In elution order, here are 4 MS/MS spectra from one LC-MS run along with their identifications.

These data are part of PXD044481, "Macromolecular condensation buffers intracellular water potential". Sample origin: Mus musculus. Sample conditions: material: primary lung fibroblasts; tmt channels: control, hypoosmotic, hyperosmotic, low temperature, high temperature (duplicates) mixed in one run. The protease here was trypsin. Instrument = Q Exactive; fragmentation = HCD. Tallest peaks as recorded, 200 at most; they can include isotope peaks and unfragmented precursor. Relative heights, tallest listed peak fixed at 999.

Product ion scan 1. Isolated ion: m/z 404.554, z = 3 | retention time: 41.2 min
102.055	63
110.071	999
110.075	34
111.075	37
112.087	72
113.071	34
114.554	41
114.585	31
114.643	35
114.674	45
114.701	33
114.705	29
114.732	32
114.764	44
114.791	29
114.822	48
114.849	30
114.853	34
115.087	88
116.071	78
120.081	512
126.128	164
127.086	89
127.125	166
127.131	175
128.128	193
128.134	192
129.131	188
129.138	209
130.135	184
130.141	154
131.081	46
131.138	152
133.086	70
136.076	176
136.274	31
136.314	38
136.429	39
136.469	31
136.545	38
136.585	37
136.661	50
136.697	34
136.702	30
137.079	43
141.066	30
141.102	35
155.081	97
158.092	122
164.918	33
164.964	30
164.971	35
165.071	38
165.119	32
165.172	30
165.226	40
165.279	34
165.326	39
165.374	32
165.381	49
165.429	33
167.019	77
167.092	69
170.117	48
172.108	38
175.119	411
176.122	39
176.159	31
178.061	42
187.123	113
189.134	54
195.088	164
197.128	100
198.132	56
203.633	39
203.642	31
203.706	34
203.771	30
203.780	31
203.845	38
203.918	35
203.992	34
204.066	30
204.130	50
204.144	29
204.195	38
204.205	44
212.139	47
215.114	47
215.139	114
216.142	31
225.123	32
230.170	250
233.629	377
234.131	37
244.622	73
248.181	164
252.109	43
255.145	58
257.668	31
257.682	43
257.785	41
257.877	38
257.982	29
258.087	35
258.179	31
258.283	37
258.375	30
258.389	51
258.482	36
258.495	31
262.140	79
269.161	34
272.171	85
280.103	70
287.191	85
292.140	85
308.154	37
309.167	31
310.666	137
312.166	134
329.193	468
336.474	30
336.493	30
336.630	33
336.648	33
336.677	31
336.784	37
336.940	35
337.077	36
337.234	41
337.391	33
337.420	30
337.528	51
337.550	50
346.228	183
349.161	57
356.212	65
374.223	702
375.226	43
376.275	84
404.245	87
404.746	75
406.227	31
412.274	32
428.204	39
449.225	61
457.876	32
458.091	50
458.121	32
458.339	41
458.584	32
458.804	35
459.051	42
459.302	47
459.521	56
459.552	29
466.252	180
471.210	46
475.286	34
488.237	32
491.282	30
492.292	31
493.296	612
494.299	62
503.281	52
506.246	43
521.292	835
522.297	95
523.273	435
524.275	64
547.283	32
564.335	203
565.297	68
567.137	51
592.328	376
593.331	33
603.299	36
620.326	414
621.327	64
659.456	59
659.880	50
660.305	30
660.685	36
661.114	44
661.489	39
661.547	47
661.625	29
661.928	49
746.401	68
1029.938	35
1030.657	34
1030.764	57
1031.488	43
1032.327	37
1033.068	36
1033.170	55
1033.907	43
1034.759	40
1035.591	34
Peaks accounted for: 110.07 Imm-H, 521.29 b3, 374.22 b2, 493.30 a3, 120.08 Imm-F, 329.19 y3, 523.27 y5, 620.33 y6, 175.12 y1, 233.63 y4^2+, 592.33 b4, 230.17 cleaved tag, 129.14 tag reporter, 564.34 a4, 128.13 tag reporter, 128.13 tag reporter, 129.13 tag reporter, 130.14 tag reporter, 346.23 a2, 466.25 y4, 127.13 tag reporter, 127.13 tag reporter, 195.09 int. GH, 126.13 tag reporter, 130.14 tag reporter, 131.14 tag reporter, 310.67 y6^2+, 312.17 y3-NH3, 158.09 y1-NH3, 155.08 int. PG, 522.30 b3 13C, 127.09 int. PG-CO, 287.19 b1, 292.14 int. PGH, 272.17 y2, 262.14 y5^2+, 112.09 Imm-R-NH3, 167.09 int. GH-CO, 746.40 b6, 356.21 b2-H2O, 621.33 y6 13C, 524.28 y5 13C, 494.30 a3 13C, 449.23 y4-NH3, 255.15 y2-NH3, 349.16 int. PGHG, 503.28 b3-H2O, 252.11 int. GHG, 375.23 b2 13C, 506.25 y5-NH3, 176.12 y1 13C, 111.08 Imm-H 13C, 234.13 y4^2+ 13C, 603.30 y6-NH3, 593.33 b4 13C
Sequences that fit:
- (tmt)-GSFAPGHGPR [near certain]
Precursor neutral mass: 1210.640 Da

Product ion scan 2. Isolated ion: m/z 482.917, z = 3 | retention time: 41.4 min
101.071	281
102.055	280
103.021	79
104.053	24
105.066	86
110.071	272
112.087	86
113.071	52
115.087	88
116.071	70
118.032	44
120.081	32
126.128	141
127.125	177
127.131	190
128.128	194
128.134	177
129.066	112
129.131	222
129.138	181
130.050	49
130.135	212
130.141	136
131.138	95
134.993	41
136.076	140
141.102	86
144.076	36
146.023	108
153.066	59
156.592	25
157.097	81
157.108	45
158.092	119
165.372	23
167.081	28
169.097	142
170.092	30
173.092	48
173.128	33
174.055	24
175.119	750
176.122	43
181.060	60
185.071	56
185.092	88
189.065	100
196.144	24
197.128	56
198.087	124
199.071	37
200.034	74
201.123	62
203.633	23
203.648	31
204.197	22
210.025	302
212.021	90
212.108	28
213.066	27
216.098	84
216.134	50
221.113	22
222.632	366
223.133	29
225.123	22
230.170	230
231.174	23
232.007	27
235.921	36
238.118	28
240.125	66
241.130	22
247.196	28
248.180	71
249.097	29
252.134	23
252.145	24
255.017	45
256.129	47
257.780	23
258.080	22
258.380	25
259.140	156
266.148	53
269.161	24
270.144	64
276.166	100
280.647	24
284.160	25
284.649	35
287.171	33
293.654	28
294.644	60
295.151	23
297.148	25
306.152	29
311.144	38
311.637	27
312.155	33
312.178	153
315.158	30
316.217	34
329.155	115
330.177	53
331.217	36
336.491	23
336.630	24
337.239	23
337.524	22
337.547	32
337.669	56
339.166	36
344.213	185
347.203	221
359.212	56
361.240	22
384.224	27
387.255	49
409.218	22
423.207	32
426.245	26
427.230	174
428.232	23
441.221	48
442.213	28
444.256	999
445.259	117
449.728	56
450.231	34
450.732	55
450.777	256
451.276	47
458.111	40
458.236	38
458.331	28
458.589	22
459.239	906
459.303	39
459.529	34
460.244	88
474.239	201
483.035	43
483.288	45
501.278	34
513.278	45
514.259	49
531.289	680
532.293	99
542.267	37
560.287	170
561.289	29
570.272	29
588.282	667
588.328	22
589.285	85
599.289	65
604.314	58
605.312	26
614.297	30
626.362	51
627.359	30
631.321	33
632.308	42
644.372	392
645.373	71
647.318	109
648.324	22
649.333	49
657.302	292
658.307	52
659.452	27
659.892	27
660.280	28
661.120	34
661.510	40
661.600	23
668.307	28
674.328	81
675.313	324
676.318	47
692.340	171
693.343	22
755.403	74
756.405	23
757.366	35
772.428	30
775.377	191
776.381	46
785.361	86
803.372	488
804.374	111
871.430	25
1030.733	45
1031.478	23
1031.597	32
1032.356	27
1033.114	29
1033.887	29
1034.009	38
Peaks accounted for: 444.26 y4, 459.24 b2, 175.12 y1, 531.29 y5, 588.28 b3, 803.37 b5, 644.37 y6, 222.63 y4^2+, 675.31 b4, 657.30 b4-H2O, 101.07 Imm-Q, 102.06 Imm-E, 230.17 cleaved tag, 129.13 tag reporter, 347.20 y3, 130.14 tag reporter, 128.13 tag reporter, 775.38 a5, 127.13 tag reporter, 344.21 b1, 129.14 tag reporter, 128.13 tag reporter, 127.13 tag reporter, 427.23 y4-NH3, 560.29 a3, 259.14 y2-NH3, 169.10 int. PA, 126.13 tag reporter, 130.14 tag reporter, 198.09 int. SQ-H2O, 158.09 y1-NH3, 445.26 y4 13C, 804.37 b5 13C, 647.32 a4, 276.17 y2, 532.29 y5 13C, 131.14 tag reporter, 185.09 int. SP, 460.24 b2 13C, 785.36 b5-H2O, 141.10 int. PA-CO, 112.09 Imm-R-NH3, 589.29 b3 13C, 216.10 int. SQ, 157.10 int. SP-CO, 755.40 y7-NH3, 645.37 y6 13C, 270.14 int. PAT, 201.12 int. LS, 330.18 y3-NH3, 266.15 y5^2+, 658.31 b4-H2O 13C, 626.36 y6-H2O, 514.26 y5-NH3, 173.09 int. AT, 676.32 b4 13C, 256.13 int. SPA, 776.38 a5 13C, 157.11 y1-H2O, 513.28 y5-H2O, 176.12 y1 13C, 316.22 a1, 173.13 int. LS-CO, 772.43 y7, 223.13 y4^2+ 13C, 561.29 a3 13C, 570.27 b3-H2O, 238.12 int. SPA-H2O, 442.21 b2-NH3, 167.08 int. SP-H2O, 426.25 y4-H2O, 252.13 int. PAT-H2O, 428.23 y4-NH3 13C, 756.41 y7-NH3 13C, 231.17 cleaved tag 13C, 648.32 a4 13C
Sequences that fit:
- (tmt)-NDESQLSPATR [near certain]
Precursor neutral mass: 1445.729 Da

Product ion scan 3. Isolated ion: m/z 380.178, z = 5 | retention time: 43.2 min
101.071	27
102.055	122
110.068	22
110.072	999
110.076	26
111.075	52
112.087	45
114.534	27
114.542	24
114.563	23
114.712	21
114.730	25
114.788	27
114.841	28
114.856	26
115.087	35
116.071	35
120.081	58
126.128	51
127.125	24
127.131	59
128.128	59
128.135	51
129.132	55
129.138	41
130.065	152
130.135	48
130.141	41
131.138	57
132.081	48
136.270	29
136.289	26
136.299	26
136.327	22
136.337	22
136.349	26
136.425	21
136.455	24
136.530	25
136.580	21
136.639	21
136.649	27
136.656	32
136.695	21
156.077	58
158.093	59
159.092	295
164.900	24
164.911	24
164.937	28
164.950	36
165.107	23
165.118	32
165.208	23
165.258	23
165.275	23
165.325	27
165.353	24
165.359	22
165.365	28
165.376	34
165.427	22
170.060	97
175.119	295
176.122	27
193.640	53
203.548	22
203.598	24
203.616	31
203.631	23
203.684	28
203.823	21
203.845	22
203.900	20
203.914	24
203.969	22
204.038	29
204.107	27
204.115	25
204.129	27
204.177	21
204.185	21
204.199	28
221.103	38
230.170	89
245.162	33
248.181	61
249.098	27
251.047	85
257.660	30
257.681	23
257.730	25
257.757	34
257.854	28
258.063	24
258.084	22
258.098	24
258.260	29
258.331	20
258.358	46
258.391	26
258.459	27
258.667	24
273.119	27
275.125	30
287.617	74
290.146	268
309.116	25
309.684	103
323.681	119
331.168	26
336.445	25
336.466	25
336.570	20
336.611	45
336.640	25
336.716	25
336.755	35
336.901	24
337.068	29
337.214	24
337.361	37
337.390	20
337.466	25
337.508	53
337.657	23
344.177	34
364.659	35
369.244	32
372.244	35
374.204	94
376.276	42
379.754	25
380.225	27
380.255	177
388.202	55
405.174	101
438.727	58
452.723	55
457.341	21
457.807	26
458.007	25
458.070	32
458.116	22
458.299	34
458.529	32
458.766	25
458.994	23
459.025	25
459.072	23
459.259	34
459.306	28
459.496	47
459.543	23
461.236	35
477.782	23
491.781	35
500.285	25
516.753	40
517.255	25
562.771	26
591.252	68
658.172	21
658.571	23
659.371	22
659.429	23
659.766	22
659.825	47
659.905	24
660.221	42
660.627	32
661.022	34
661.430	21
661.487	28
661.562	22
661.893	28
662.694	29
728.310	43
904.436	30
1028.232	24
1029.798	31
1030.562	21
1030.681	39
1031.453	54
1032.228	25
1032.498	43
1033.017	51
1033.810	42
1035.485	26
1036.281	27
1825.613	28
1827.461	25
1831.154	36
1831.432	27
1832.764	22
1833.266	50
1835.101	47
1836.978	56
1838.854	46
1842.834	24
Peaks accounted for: 110.07 Imm-H, 175.12 y1, 159.09 Imm-W, 290.15 y2, 102.06 Imm-E, 323.68 b3^2+, 405.17 y3, 230.17 cleaved tag, 287.62 y4-NH3^2+, 591.25 y4, 158.09 y1-NH3, 127.13 tag reporter, 128.13 tag reporter, 131.14 tag reporter, 388.20 b4^2+, 452.72 b5^2+, 129.13 tag reporter, 193.64 b1^2+, 111.08 Imm-H 13C, 126.13 tag reporter, 128.14 tag reporter, 130.14 tag reporter, 112.09 Imm-R-NH3, 1032.50 b6, 728.31 y5, 129.14 tag reporter, 130.14 tag reporter, 516.75 b6^2+, 364.66 y5^2+, 275.13 int. HH, 904.44 b5, 273.12 y2-NH3, 176.12 y1 13C, 101.07 Imm-Q, 517.26 b6^2+ 13C, 500.29 b2-NH3, 127.13 tag reporter
Sequences that fit:
- (tmt)-RMEEEQHHWDDR [near certain]
Precursor neutral mass: 1895.854 Da

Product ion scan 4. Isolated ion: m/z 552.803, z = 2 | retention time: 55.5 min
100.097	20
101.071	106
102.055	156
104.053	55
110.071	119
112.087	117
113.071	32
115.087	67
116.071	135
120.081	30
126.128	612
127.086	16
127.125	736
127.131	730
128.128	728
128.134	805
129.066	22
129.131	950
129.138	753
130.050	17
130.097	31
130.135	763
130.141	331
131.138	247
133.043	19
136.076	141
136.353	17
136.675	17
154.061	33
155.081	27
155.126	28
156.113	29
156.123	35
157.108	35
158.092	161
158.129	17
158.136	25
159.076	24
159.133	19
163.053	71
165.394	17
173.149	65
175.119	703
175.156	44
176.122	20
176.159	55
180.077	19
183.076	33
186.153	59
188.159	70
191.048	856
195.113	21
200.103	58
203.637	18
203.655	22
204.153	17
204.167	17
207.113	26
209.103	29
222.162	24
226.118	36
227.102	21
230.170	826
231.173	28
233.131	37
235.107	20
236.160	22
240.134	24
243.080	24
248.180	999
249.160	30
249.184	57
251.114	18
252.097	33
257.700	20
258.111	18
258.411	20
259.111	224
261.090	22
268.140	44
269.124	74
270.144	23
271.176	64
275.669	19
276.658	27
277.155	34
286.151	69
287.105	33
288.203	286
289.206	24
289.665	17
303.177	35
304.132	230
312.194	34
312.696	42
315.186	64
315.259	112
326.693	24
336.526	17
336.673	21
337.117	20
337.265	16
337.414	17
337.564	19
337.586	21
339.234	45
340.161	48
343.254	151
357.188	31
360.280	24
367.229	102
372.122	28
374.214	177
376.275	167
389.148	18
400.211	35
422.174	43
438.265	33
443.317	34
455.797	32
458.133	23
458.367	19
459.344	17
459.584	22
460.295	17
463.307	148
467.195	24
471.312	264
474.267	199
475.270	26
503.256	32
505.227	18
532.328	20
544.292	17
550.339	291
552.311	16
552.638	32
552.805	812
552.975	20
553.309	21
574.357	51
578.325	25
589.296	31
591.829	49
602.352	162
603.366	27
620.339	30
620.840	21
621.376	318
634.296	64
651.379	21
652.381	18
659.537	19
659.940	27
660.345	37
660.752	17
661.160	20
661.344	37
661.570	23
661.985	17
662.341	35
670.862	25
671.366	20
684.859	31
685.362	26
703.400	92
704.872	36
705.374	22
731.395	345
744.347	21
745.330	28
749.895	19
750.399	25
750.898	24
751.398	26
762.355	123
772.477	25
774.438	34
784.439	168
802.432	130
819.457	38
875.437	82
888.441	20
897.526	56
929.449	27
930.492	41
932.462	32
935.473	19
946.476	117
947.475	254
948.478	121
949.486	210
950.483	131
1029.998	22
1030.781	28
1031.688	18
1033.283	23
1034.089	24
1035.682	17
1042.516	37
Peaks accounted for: 129.13 tag reporter, 230.17 cleaved tag, 552.81 parent^2+, 128.13 tag reporter, 130.14 tag reporter, 129.14 tag reporter, 127.13 tag reporter, 127.13 tag reporter, 128.13 tag reporter, 175.12 y1, 126.13 tag reporter, 731.40 b4, 130.14 tag reporter, 471.31 b2, 131.14 tag reporter, 374.21 y3, 602.35 b3, 158.09 y1-NH3, 102.06 Imm-E, 343.25 b1, 802.43 b5, 762.36 y6, 112.09 Imm-R-NH3, 315.26 a1, 101.07 Imm-Q, 703.40 a4, 286.15 y2-NH3, 634.30 y5, 104.05 Imm-M, 574.36 a3, 930.49 b6, 157.11 y1-H2O, 303.18 y2, 774.44 a5, 443.32 a2, 503.26 y4, 357.19 y3-NH3, 231.17 cleaved tag 13C, 745.33 y6-NH3, 553.31 parent^2+ 13C, 744.35 y6-H2O, 176.12 y1 13C, 389.15 int. QME, 544.29 parent-NH3^2+
Sequences that fit:
- (tmt)-LQMEAQR [near certain]
Precursor neutral mass: 1103.591 Da